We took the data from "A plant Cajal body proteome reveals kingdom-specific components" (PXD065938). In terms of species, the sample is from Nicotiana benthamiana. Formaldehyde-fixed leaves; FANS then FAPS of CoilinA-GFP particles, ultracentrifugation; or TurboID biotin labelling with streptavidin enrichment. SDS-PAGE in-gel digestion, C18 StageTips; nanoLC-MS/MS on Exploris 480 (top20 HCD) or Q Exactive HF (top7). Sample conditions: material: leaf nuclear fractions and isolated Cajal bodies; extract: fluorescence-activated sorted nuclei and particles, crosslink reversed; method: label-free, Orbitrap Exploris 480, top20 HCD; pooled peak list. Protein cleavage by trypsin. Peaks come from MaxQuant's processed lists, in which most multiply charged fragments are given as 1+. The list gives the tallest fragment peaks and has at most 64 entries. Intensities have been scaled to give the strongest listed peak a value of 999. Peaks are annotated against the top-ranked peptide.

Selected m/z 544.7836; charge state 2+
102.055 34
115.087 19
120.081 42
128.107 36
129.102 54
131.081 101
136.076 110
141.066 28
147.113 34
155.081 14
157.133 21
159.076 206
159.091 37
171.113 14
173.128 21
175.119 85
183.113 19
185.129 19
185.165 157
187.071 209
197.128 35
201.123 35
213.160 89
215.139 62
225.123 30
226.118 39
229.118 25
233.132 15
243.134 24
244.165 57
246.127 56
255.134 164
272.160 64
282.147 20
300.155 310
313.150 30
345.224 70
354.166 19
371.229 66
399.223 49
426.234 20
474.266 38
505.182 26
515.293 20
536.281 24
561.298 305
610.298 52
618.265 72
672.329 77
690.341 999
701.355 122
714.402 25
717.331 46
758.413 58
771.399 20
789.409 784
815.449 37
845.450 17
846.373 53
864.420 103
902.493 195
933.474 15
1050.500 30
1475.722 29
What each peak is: {"102.055": "E immonium", "157.133": "int(AL-CO)", "159.076": "a2", "171.113": "int(GL)", "175.119": "y1", "185.129": "int(AL)", "185.165": "int(LV-CO)", "187.071": "b2", "201.123": "int(VE-CO)", "213.160": "int(LV)", "229.118": "int(VE)", "272.160": "a3", "282.147": "b3-H2O", "300.155": "b3", "345.224": "y3", "371.229": "a4", "399.223": "b4", "474.266": "y4", "561.298": "y5", "672.329": "y6-H2O", "690.341": "y6", "771.399": "y7-H2O", "789.409": "y7", "902.493": "y8"}
ID: N[+0.9840]ALVESEGLR (98%)
Modifications: deamidation on N1; Monoisotopic mass: 1087.5510 Da; Matched intensity: 68%; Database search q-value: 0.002; Precursor neutral mass: 1087.553 Da; Order taken from the database: N1-A2, G8-L9